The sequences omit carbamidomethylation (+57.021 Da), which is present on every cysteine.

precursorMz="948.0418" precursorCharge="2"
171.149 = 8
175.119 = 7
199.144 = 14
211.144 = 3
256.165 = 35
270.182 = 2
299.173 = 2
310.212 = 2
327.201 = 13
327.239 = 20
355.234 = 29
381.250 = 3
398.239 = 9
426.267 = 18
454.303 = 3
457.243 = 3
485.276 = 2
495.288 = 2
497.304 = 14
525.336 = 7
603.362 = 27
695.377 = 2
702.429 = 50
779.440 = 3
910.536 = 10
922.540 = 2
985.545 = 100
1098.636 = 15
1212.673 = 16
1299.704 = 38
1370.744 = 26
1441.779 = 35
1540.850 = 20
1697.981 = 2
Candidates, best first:
1) VVGVVAASNLPADVPAFLR 0.99
Modified residues: none; Chemical formula: C87H143N23O24; Monoisotopic mass: 1894.0676 Da; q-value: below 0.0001; Observed mass: 1894.069 Da
What each peak is:
| m/z | ion |
|---|---|
| 171.149 | a2+ |
| 175.119 | y1+ |
| 199.144 | b2+ |
| 211.144 | internal LP |
| 256.165 | b3+ |
| 270.182 | internal VVA |
| 327.201 | internal GVVA |
| 327.239 | a4+ |
| 355.234 | b4+ |
| 454.303 | b5+ |
| 525.336 | b6+ |
| 603.362 | y5+ |
| 702.429 | y6+ |
| 779.440 | b9-H2O+ |
| 910.536 | b10+ |
| 985.545 | y9+ |
| 1098.636 | y10+ |
| 1212.673 | y11+ |
| 1299.704 | y12+ |
| 1370.744 | y13+ |
| 1441.779 | y14+ |
| 1540.850 | y15+ |

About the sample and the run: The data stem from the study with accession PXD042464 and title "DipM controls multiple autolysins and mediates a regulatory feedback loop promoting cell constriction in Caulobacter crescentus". The specimen is from Caulobacter vibrioides. Recorded for this sample: strain: NA1000 derivative; material: cells; extract: anti-FLAG co-immunoprecipitation after formaldehyde crosslinking. Proteins were subjected to digestion with trypsin. Instrument = Q Exactive Plus; fragmentation = HCD.